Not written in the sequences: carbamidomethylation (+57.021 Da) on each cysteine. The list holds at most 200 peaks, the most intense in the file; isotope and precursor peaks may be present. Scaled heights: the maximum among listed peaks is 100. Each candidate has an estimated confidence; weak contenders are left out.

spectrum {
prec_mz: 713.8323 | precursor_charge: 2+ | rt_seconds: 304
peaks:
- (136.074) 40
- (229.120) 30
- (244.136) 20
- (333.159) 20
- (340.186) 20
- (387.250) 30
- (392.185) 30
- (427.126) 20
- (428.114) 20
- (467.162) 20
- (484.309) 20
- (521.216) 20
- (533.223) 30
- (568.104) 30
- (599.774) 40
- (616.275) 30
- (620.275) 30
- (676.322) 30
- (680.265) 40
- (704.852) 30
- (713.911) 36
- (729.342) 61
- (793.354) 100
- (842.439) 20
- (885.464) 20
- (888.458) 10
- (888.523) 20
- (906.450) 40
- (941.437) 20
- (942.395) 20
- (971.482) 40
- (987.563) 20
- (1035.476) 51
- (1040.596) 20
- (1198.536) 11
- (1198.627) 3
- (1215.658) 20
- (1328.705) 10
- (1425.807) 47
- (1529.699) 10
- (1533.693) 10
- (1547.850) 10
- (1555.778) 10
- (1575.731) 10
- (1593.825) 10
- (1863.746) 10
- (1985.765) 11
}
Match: DLYEILM(ox)DENR
Match confidence: 99%
Mods: oxidation on M7 | Calculated monoisotopic mass: 1425.6446 Da | Share of listed intensity explained: 41% | Bonds covered: 6 of 10 | Order not shown by the fragments: D1-L2, D8-R11
Assigned peaks: 136.074 = Imm-Y | 229.120 = b2 | 392.185 = b3 | 521.216 = b4 | 533.223 = y4 | 599.774 = y9 2+ | 680.265 = y5 | 793.354 = y6 | 842.439 = y7-CH4SO | 906.450 = y7 | 971.482 = y8-CH4SO | 1035.476 = y8 | 1198.536 = y9

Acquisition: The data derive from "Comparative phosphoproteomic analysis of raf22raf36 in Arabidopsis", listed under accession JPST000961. The origin of the sample is Arabidopsis thaliana. The digest was prepared with trypsin. Which instrument? TripleTOF 5600.